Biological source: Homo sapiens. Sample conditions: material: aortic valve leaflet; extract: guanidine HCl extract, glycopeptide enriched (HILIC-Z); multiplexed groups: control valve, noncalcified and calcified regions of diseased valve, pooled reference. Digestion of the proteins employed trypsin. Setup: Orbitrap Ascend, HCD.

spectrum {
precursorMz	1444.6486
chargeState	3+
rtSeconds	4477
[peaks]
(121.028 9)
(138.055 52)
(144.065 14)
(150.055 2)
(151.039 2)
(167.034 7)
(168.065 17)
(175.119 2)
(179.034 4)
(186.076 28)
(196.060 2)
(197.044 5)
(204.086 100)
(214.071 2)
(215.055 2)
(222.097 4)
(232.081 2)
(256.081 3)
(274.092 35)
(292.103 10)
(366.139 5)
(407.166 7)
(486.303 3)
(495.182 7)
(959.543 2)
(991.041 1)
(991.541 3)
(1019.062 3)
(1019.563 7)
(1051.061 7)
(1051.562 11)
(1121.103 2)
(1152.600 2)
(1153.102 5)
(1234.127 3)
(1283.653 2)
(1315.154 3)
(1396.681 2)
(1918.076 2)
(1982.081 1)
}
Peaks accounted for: -
Proposed sequence: none found
Neutral mass: 4330.924 Da